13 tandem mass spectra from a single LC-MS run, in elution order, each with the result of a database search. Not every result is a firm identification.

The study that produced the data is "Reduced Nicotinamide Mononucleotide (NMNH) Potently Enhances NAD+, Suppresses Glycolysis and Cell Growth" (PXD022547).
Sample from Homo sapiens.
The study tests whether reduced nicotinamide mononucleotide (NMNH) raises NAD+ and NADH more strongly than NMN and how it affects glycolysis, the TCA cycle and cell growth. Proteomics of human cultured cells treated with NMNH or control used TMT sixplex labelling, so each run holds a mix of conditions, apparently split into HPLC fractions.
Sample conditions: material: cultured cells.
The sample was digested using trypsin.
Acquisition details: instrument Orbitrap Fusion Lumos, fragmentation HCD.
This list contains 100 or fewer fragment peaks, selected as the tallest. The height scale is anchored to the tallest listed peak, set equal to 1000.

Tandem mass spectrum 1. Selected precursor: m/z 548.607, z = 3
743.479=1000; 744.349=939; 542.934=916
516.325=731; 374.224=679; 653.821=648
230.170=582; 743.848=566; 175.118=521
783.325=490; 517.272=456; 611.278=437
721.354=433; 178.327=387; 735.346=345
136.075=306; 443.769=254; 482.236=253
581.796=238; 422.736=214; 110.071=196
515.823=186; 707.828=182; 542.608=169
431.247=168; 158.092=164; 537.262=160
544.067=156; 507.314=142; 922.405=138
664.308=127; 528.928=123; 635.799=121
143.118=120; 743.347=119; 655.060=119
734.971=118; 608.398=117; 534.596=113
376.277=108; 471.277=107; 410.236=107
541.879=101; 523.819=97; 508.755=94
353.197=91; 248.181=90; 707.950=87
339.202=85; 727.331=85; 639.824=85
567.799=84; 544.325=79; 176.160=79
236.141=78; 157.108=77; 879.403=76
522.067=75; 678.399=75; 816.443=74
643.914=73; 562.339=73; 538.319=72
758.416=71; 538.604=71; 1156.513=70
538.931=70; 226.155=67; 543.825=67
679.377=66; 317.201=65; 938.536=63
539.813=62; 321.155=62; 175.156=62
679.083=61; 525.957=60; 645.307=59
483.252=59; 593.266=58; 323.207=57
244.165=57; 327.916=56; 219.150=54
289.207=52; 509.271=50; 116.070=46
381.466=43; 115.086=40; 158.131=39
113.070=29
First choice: (tmt)-SGPPHRGDESGYR (prob. 0.99)
Elemental formula: C66[13C]4H107N22[15N]O23; Calculated mass: 1642.8015 Da; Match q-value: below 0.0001; Order not shown by the fragments: P4-H5, G7-D8, S10-G11
Explained peaks: y1 = 175.118; y4 = 482.236; y5 = 611.278; y7 = 783.325; y11^2+ = 635.799; y12^2+ = 664.308; b1 = 317.201; b2 = 374.224; b3 = 471.277; b5^2+ = 353.197; b6^2+ = 431.247; b8^2+ = 517.272; b9^2+ = 581.796; b11^2+ = 653.821; b12^2+ = 735.346; y1-18 = 157.108; y1-17 = 158.092; y2-17 = 321.155; y5-18 = 593.266; y8-17 = 922.405; y10-17 = 1156.513; b6-17^2+ = 422.736; b8-17^2+ = 508.755; b11-17^2+ = 645.307; a1 = 289.207; parent-18^3+ = 542.608; parent-17^3+ = 542.934; imm H = 110.071; imm Y = 136.075; tag ion = 230.170

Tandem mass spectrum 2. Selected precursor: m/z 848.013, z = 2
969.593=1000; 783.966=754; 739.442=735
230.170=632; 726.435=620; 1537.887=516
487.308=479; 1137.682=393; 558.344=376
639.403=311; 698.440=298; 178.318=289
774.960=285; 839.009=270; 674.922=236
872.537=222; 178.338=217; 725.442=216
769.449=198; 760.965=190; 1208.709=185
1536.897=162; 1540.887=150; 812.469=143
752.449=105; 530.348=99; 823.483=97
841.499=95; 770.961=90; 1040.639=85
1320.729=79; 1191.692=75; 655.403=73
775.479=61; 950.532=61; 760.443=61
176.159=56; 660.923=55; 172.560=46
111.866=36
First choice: (tmt)-TGAVPALIRQNGIR (prob. 0.70); or (tmt)-TGVAPALIRQNGIR (prob. 0.20)
Explained peaks (top candidate): y8 = 969.593; y9 = 1040.639; y10 = 1137.682; b4 = 558.344; b5 = 655.403; b6 = 726.435; b13^2+ = 760.965; b13-17^2+ = 752.449; a4 = 530.348; a6 = 698.440; parent-18^2+ = 839.009; tag ion = 230.170

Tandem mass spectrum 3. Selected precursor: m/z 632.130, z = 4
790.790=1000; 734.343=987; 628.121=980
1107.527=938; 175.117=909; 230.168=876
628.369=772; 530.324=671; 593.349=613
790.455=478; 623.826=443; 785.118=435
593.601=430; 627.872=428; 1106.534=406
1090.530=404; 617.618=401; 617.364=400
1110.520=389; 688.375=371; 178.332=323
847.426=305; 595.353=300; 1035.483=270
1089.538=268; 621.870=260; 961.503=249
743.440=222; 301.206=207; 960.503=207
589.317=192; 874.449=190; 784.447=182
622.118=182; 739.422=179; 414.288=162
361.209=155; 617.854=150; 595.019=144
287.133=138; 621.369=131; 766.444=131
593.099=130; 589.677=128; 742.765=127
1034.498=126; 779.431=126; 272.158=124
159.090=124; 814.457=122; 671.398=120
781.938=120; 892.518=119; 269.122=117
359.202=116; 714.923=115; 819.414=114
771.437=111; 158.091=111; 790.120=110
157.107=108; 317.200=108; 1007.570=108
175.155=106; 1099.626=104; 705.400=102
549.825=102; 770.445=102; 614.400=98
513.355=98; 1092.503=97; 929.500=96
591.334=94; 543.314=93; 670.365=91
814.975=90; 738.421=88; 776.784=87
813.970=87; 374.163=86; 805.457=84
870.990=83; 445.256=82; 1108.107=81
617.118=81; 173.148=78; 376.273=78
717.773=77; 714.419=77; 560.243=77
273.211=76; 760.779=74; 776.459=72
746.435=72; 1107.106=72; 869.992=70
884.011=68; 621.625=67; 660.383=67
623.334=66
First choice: (tmt)-AIVTEPK(tmt)TEK(tmt)PERPSR (prob. 0.90)
Elemental formula: C103[13C]12H196N27[15N]3O32; Calculated mass: 2524.4946 Da; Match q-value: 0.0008; Order not shown by the fragments: P6-E9, K10-R13, P14-S15
Explained peaks: y1 = 175.117; y3 = 359.202; y7^2+ = 549.825; y11^3+ = 595.019; b1 = 301.206; b2 = 414.288; b3 = 513.355; b4 = 614.400; b5 = 743.440; b9^2+ = 714.419; b15^3+ = 784.447; y1-18 = 157.107; y1-17 = 158.091; a1 = 273.211; parent-17^4+ = 627.872; tag ion = 230.168; y11^3+ iso1 = 595.353; parent-17^4+ iso1 = 628.121; parent-17^4+ iso2 = 628.369; b9^2+ iso1 = 714.923
Likely also present: (tmt)-SQSSDLLER, charge 2, m/z 632.34; its peaks: b2 = 445.256; y4 = 530.324; b5 = 734.343; y7 = 819.414; b6 = 847.426

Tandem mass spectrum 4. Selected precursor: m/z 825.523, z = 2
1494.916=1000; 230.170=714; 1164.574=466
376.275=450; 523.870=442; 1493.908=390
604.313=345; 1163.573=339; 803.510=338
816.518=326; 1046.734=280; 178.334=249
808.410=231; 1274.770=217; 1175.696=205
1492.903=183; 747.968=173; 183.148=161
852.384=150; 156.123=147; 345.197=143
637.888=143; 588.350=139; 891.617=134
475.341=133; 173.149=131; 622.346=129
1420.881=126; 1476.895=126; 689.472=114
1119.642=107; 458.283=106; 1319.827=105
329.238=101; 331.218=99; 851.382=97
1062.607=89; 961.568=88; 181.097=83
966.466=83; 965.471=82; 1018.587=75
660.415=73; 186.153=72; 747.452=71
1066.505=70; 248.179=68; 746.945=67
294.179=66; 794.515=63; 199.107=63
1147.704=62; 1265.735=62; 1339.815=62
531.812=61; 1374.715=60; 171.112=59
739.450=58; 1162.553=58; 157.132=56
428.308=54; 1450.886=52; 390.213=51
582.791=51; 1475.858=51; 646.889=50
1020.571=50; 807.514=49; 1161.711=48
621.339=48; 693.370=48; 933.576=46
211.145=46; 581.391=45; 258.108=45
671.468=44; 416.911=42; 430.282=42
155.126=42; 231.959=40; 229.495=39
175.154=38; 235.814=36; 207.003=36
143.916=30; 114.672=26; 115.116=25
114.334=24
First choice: (tmt)-TGTDK(tmt)TLVK(tmt) (prob. 0.99)
Elemental formula: C65[13C]12H135N14[15N]3O21; Calculated mass: 1649.0332 Da; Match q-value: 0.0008; Order not shown by the fragments: G2-T3
Explained peaks: y1 = 376.275; y2 = 475.341; y4 = 689.472; y5 = 1046.734; y5^2+ = 523.870; y6^2+ = 581.391; y8 = 1319.827; y8^2+ = 660.415; b1 = 331.218; b4 = 604.313; b5 = 961.568; b6 = 1062.607; b6^2+ = 531.812; b7 = 1175.696; b7^2+ = 588.350; b8 = 1274.770; b8^2+ = 637.888; y4-18 = 671.468; a5 = 933.576; a7 = 1147.704; parent-18^2+ = 816.518; tag ion = 230.170

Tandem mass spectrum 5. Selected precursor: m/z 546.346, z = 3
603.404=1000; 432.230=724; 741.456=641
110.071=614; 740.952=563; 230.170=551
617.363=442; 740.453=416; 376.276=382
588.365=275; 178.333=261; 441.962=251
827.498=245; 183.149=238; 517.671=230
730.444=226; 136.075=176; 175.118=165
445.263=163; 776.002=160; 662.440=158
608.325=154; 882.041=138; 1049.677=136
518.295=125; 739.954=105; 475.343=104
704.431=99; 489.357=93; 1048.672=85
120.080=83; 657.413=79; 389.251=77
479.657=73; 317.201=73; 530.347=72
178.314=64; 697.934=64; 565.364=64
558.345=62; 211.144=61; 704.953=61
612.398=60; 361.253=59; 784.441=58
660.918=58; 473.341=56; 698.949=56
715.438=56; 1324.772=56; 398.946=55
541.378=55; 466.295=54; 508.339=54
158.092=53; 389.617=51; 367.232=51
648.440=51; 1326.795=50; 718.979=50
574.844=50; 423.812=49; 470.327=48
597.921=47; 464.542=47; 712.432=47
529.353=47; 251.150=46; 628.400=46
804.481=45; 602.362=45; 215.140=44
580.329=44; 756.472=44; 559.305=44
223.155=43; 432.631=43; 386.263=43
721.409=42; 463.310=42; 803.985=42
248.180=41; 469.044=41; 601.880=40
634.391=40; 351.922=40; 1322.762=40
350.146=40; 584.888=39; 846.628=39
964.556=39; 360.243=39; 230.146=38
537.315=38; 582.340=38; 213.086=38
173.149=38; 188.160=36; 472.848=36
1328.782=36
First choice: (tmt)-SDPYVK(tmt)LK(tmt) (prob. 0.98)
Elemental formula: C68[13C]12H132N13[15N]3O19; Calculated mass: 1636.0168 Da; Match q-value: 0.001; Order not shown by the fragments: P3-Y4
Explained peaks: y1 = 376.276; y2 = 489.357; y3 = 846.628; y3^2+ = 423.812; y4^2+ = 473.341; y6^2+ = 603.404; y7^2+ = 660.918; b1 = 317.201; b2 = 432.230; b6^2+ = 574.844; imm Y = 136.075; tag ion = 230.170

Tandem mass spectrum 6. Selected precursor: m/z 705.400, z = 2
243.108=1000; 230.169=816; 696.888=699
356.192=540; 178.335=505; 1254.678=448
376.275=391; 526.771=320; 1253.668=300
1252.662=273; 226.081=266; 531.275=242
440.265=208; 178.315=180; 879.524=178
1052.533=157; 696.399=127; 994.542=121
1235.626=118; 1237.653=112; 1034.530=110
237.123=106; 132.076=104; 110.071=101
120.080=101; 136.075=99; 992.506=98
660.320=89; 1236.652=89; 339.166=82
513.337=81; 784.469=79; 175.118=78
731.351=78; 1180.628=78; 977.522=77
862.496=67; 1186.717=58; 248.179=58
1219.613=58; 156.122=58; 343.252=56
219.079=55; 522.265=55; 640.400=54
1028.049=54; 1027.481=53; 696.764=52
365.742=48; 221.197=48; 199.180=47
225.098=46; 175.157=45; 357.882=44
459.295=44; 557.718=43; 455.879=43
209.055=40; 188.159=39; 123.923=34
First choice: (tmt)-WDEAFRK(tmt) (prob. 0.95)
Elemental formula: C60[13C]8H102N14[15N]2O16; Calculated mass: 1408.7869 Da; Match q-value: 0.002; Order not shown by the fragments: F5-R6
Explained peaks: y1 = 376.275; y5 = 879.524; y5^2+ = 440.265; y6 = 994.542; b2 = 531.275; b3 = 660.320; b4 = 731.351; b6 = 1034.530; y5-17 = 862.496; y6-17 = 977.522; parent-18^2+ = 696.399; parent-17^2+ = 696.888; imm F = 120.080; tag ion = 230.169

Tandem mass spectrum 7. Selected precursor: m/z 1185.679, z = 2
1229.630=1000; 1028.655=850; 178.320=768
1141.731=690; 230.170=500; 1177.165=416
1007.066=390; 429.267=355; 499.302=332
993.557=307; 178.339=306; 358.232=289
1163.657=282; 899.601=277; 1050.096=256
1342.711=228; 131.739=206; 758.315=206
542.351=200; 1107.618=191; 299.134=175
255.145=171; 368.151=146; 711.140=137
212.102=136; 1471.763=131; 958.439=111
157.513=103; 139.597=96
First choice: (tmt)-QAIK(tmt)ELPQFATGENLPR (prob. 0.99)
Elemental formula: C101[13C]8H178N26[15N]2O30; Calculated mass: 2369.3473 Da; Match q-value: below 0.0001; Order not shown by the fragments: P7-E13, P16-R17
Explained peaks: y4 = 499.302; y11 = 1229.630; y12 = 1342.711; y13 = 1471.763; y16^2+ = 1007.066; b1 = 358.232; b2 = 429.267; b3 = 542.351; b4 = 899.601; b5 = 1028.655; b6 = 1141.731; b14^2+ = 993.557; b15^2+ = 1050.096; y2-17 = 255.145; parent-17^2+ = 1177.165; tag ion = 230.170

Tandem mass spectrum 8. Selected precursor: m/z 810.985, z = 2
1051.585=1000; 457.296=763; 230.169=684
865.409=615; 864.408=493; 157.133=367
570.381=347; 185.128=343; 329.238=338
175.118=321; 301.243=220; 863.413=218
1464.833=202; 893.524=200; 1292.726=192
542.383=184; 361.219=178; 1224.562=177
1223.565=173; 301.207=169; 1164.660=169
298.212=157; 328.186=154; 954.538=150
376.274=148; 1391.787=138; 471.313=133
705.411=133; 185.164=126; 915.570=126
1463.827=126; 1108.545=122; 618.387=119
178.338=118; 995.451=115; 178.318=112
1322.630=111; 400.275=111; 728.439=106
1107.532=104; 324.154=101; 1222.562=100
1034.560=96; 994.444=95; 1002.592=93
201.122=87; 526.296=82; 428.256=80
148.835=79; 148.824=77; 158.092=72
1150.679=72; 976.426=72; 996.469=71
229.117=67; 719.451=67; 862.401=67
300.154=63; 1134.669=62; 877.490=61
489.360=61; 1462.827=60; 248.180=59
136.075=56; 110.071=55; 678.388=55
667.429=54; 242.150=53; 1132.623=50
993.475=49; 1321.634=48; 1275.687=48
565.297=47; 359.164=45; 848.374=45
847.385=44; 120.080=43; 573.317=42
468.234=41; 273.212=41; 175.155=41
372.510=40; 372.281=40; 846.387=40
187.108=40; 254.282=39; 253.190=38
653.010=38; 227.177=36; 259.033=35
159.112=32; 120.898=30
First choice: (tmt)-VQLPPEIQLAQR (prob. 0.99)
Elemental formula: C70[13C]4H126N19[15N]O20; Calculated mass: 1619.9562 Da; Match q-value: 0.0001; Order not shown by the fragments: P5-E6, I7-Q8, L9-Q11
Explained peaks: y1 = 175.118; y6 = 728.439; y8 = 954.538; y9 = 1051.585; y9^2+ = 526.296; y10 = 1164.660; y11 = 1292.726; b1 = 329.238; b2 = 457.296; b3 = 570.381; b4 = 667.429; b6 = 893.524; b8 = 1134.669; y1-17 = 158.092; y9-17 = 1034.560; a1 = 301.243; a3 = 542.383; internal-PPE = 324.154; internal-PPEIQ = 565.297; tag ion = 230.169

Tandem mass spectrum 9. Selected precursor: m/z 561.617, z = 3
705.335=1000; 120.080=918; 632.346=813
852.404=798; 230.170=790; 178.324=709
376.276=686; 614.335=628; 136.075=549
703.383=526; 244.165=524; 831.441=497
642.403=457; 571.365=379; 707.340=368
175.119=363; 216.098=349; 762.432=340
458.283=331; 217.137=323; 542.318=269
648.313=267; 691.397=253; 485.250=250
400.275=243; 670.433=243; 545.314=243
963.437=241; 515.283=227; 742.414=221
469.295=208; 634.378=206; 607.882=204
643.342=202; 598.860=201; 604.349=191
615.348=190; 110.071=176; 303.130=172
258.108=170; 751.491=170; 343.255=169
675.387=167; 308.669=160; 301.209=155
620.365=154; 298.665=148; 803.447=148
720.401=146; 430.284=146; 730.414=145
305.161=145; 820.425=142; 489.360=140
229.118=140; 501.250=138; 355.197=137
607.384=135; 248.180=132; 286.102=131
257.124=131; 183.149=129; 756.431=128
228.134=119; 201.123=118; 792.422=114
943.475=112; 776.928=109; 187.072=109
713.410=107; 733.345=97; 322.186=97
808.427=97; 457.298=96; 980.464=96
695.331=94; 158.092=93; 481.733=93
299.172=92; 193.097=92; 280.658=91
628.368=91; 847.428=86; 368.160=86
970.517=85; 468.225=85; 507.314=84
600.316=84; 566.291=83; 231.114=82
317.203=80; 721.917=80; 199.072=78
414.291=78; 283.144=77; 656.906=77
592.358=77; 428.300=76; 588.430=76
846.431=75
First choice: (tmt)-LDSSAQFGYYFR (prob. 0.99)
Elemental formula: C76[13C]4H112N17[15N]O22; Calculated mass: 1681.8303 Da; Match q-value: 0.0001; Order not shown by the fragments: none
Explained peaks: y1 = 175.119; y2 = 322.186; y3 = 485.250; y4 = 648.313; y5 = 705.335; y6 = 852.404; y7 = 980.464; b1 = 343.255; b2 = 458.283; b3 = 545.314; b4 = 632.346; b5 = 703.383; b6 = 831.441; y1-17 = 158.092; y2-17 = 305.161; y3-17 = 468.225; y7-17 = 963.437; b4-18 = 614.335; a2 = 430.284; a4 = 604.349; a5 = 675.387; a6 = 803.447; internal-FGY = 368.160; imm F = 120.080; imm Y = 136.075; tag ion = 230.170

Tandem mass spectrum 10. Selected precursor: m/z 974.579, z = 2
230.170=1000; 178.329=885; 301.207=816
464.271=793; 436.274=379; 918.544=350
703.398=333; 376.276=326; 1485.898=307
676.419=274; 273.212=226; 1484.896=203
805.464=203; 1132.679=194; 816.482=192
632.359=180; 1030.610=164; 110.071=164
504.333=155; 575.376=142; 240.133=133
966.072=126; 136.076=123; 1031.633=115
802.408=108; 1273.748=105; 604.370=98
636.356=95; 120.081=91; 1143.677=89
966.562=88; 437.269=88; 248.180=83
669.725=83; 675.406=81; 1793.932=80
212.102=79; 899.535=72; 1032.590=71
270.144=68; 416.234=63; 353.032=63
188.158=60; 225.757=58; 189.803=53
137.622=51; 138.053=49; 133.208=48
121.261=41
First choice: (tmt)-AYPAAITILETAQK(tmt) (prob. 0.99)
Elemental formula: C84[13C]8H152N18[15N]2O25; Calculated mass: 1947.1447 Da; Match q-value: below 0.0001; Order not shown by the fragments: P3-A4
Explained peaks: y1 = 376.276; y2 = 504.333; y3 = 575.376; y4 = 676.419; y5 = 805.464; y6 = 918.544; y7 = 1031.633; y8 = 1132.679; y12 = 1484.896; b1 = 301.207; b2 = 464.271; b4 = 632.359; b5 = 703.398; b6 = 816.482; b8 = 1030.610; a1 = 273.212; a2 = 436.274; a4 = 604.370; a5 = 675.406; parent-17^2+ = 966.072; internal-PAA = 240.133; imm Y = 136.076; tag ion = 230.170; y12 iso1 = 1485.898

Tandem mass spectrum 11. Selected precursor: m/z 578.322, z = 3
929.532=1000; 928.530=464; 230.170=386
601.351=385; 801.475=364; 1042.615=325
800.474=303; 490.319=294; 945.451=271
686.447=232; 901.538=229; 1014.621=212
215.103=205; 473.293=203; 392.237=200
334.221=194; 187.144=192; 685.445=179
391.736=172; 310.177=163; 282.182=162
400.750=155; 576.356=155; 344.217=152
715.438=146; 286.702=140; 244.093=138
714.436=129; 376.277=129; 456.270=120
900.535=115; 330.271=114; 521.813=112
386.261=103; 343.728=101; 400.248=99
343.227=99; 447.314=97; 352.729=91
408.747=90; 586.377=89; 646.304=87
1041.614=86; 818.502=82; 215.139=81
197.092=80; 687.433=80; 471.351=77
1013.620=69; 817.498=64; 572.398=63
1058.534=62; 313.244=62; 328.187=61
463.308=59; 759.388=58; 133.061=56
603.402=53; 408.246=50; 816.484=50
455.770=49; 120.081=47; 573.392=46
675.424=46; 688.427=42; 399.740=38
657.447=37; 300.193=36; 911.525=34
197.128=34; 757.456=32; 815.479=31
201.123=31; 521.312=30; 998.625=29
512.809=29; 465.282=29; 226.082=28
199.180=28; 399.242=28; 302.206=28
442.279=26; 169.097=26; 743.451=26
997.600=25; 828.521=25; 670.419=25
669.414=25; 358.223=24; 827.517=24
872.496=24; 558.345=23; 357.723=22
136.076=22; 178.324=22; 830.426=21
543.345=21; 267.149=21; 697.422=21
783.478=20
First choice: (tmt)-WDDIADLVEAK(tmt) (prob. 0.90)
Elemental formula: C73[13C]8H127N15[15N]2O24; Calculated mass: 1731.9449 Da; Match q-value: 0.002; Order not shown by the fragments: W1-D3
Explained peaks: y1 = 376.277; y2 = 447.314; y3 = 576.356; y4 = 675.424; b3 = 646.304; b4 = 759.388; b5 = 830.426; b6 = 945.451; b7 = 1058.534; y3-18 = 558.345; tag ion = 230.170

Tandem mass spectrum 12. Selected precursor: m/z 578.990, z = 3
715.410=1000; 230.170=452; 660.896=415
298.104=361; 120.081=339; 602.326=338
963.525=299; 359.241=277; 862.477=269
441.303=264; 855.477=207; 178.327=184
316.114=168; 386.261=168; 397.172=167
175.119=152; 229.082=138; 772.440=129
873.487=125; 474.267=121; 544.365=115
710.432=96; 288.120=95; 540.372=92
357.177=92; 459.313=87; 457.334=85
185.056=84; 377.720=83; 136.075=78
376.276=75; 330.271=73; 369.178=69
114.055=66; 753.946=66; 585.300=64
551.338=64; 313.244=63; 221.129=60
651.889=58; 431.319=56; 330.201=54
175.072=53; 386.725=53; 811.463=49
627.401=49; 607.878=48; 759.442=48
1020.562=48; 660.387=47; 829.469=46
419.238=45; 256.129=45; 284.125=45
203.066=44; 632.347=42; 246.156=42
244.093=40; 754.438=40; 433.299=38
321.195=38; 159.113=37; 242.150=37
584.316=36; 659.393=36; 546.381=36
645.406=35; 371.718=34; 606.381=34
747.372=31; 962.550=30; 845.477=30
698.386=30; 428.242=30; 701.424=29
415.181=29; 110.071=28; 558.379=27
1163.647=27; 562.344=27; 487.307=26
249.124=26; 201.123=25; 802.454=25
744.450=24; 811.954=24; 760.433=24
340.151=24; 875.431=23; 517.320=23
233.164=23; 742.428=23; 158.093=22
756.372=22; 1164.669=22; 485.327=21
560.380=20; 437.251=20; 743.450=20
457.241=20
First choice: (ac)-ADSVK(tmt)TFLQDLAR (prob. 0.99)
Elemental formula: C74[13C]4H128N19[15N]O24; Calculated mass: 1733.9515 Da; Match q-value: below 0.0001; Order not shown by the fragments: none
Explained peaks: y1 = 175.119; y2 = 246.156; y3 = 359.241; y4 = 474.267; y5 = 602.326; y6 = 715.410; y7 = 862.477; y8 = 963.525; y9^2+ = 660.896; y10^2+ = 710.432; y11^2+ = 753.946; y12^2+ = 811.463; b1 = 114.055; b2 = 229.082; b3 = 316.114; b4 = 415.181; b5 = 772.440; b5^2+ = 386.725; b6 = 873.487; b6^2+ = 437.251; b7 = 1020.562; y1-17 = 158.093; y4-17 = 457.241; y5-18 = 584.316; y5-17 = 585.300; y6-17 = 698.386; y9-18^2+ = 651.889; y10-18^2+ = 701.424; y12-18^2+ = 802.454; b3-18 = 298.104; b4-18 = 397.172; b5-18^2+ = 377.720; b6-18 = 855.477; b6-18^2+ = 428.242; a3 = 288.120; a5 = 744.450; internal-DS-28 = 175.072; internal-DS-18 = 185.056; internal-DS = 203.066; internal-TF-28 = 221.129; internal-LQ = 242.150; internal-QD = 244.093; internal-TF = 249.124; internal-LQD = 357.177; internal-K(tmt)T-28 = 431.319; internal-K(tmt)T-18 = 441.303; internal-VK(tmt) = 457.334; internal-K(tmt)T = 459.313; internal-VK(tmt)T-18 = 540.372; internal-SVK(tmt) = 544.365; internal-VK(tmt)T = 558.379; internal-K(tmt)TF = 606.381; internal-DSVK(tmt) = 659.393; imm F = 120.081; tag ion = 230.170

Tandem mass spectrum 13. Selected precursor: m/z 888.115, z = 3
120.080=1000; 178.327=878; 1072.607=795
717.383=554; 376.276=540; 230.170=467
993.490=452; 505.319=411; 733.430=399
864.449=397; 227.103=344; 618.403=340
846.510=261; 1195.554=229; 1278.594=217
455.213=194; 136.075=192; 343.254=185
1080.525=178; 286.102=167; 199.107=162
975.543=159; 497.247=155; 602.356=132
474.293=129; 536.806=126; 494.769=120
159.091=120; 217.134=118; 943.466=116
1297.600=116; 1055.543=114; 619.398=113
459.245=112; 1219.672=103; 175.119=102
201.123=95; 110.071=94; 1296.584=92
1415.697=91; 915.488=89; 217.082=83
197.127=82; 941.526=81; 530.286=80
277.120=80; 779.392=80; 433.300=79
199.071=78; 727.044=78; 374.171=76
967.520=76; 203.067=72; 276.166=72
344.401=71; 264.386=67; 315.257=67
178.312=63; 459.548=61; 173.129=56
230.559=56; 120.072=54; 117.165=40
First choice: (tmt)-IMQDFESDTFFPEIDLEK(tmt) (prob. 0.99)
Elemental formula: C116[13C]8H186N22[15N]2O38S; Calculated mass: 2661.3290 Da; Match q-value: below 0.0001; Order not shown by the fragments: none
Explained peaks: y1 = 376.276; y2 = 505.319; y3 = 618.403; y4 = 733.430; y5 = 846.510; y6 = 975.543; y7 = 1072.607; y7^2+ = 536.806; y8 = 1219.672; b1 = 343.254; b2 = 474.293; b3 = 602.356; b4 = 717.383; b5 = 864.449; b6 = 993.490; b7 = 1080.525; b8 = 1195.554; b9 = 1296.584; b9-18 = 1278.594; a1 = 315.257; internal-ES-18 = 199.071; internal-PE-28 = 199.107; internal-SD = 203.067; internal-ES = 217.082; internal-PE = 227.103; internal-FE = 277.120; internal-FPE = 374.171; internal-PEID = 455.213; imm F = 120.080; tag ion = 230.170